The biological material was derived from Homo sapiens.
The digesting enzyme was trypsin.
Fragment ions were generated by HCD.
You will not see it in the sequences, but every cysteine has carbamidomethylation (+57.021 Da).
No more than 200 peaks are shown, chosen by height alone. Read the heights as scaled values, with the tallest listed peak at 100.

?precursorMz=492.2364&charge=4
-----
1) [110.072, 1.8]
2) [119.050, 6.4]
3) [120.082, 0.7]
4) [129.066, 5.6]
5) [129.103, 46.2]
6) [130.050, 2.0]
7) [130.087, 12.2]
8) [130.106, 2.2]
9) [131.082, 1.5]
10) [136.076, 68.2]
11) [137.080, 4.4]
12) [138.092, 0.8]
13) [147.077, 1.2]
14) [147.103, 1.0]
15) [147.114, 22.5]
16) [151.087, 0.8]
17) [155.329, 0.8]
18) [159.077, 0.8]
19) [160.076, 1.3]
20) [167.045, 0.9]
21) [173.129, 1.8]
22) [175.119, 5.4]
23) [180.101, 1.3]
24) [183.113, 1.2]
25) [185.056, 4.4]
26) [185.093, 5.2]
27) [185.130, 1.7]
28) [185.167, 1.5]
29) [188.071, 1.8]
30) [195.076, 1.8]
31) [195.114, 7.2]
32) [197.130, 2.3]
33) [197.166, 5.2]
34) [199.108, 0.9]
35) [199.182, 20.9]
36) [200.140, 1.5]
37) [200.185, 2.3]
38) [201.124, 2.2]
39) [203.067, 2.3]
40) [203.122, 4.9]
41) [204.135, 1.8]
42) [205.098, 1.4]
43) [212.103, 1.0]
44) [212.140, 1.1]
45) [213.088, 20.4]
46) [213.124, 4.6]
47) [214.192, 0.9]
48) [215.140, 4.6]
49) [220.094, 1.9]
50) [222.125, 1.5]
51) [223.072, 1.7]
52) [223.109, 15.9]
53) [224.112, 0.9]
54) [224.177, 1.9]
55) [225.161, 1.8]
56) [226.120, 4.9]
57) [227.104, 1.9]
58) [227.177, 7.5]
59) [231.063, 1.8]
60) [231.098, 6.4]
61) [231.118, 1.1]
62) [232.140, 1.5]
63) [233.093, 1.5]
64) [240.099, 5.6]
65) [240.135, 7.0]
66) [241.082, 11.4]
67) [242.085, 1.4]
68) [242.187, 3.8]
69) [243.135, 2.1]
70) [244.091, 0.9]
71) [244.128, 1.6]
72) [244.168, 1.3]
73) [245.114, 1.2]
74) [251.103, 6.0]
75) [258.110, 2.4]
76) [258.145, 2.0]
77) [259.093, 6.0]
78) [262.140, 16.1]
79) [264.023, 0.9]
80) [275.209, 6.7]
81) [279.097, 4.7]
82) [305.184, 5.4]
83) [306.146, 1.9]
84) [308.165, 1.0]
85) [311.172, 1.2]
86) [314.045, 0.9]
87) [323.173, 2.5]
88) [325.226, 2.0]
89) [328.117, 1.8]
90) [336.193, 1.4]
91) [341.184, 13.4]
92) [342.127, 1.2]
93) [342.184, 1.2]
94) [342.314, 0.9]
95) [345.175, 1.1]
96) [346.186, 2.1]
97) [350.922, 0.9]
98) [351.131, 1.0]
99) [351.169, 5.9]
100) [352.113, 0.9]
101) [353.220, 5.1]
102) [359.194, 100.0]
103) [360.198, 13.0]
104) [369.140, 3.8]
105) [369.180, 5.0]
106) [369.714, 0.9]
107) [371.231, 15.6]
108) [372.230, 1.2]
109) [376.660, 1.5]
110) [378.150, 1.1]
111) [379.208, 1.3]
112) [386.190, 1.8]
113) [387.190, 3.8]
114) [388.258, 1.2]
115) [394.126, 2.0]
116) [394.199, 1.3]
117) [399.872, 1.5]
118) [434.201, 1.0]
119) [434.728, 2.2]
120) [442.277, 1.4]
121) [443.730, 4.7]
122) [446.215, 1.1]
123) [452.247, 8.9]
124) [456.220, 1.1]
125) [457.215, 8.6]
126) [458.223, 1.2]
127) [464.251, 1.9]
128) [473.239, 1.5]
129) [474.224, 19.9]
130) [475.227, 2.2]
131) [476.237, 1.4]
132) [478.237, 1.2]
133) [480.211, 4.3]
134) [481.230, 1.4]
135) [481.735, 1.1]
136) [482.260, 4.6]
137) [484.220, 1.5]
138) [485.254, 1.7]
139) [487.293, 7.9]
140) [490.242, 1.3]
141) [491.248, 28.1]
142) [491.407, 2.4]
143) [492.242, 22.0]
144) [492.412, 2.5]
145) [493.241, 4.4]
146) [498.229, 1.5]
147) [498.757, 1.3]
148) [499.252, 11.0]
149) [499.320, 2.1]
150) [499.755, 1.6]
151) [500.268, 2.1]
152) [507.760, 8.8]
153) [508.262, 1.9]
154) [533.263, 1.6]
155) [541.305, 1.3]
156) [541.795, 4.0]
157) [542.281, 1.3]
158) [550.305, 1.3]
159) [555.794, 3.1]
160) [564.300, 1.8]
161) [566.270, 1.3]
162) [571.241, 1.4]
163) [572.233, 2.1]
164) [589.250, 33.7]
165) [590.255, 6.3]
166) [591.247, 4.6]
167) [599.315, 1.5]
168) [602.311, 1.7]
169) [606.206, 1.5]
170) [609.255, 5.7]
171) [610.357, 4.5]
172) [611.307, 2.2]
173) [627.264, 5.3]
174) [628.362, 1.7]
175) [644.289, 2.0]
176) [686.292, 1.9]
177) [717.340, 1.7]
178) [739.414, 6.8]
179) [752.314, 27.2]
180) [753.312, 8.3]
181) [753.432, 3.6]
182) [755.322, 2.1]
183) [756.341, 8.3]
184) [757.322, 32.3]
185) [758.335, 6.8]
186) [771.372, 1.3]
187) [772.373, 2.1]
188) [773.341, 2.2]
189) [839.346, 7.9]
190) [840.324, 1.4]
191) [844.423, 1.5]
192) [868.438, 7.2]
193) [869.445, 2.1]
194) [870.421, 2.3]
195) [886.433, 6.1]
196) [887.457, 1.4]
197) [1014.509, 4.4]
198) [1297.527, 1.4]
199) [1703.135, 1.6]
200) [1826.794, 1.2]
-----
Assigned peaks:
359.194	y3
136.076	imm Y
129.103	y1-H2O
589.250	y5
752.314	y6
147.114	y1
492.242	prec++++
213.088	int(DP)
474.224	y4
262.140	y2
223.109	int(SY-CO)
371.231	b3
341.184	y3-H2O
360.198	y3 isotope
130.087	y1-NH3
241.082	int(EE-H2O)
499.252	b8-NH3++
507.760	b8++
753.312	y6 isotope
839.346	y7
868.438	b7-H2O
240.135	int(EK-H2O)
231.098	int(EE-CO)
590.255	y5 isotope
259.093	int(EE)
251.103	int(SY)
240.099	int(EQ-H2O)
185.093	int(DP-CO)
353.220	b3-H2O
369.180	int(EKE-H2O)
279.097	int(YD)
443.730	b7++
215.140	int(IE-CO)
610.357	b5-H2O
137.080	imm Y isotope
1014.509	b8
387.190	int(EKE)
242.187	b2
555.794	b9-NH3++
258.110	int(EQ)
203.067	int(DD-CO)
475.227	y4 isotope
201.124	int(LS)
434.728	b7-H2O++
130.106	y1-H2O isotope
869.445	b7-H2O isotope
243.135	int(IE)
258.145	int(EK)
394.126	int(YDD)
508.262	b8++ isotope
224.177	b2-H2O
225.161	b2-NH3
328.117	int(DDP)
231.063	int(DD)
173.129	int(LS-CO)
564.300	b9++
244.128	y2-H2O
499.755	b8-NH3++ isotope
233.093	int(SY-H2O)
376.660	y6++
571.241	y5-H2O
242.085	int(EE-H2O) isotope
498.757	b8-H2O++
180.101	y3++
379.208	b6++
245.114	y2-NH3
342.184	y3-H2O isotope
372.230	b3 isotope
183.113	int(LS-H2O)
214.192	a2
224.112	int(SY-CO) isotope
Call: KIEKEEEQLSYDDPDK, 0.90
Modifications: none
Calculated monoisotopic mass: 1964.9215 Da
Precursor mass error: -2.5 ppm
Matched intensity: 62%
Cleavages seen: 12 of 15
Protein match: Intraflagellar transport protein 70B (IFT70B, Q8N4P2)
Organism: Homo sapiens
Measured neutral mass: 1964.916 Da
Residues the ladder does not order: K1-I2, K4-E6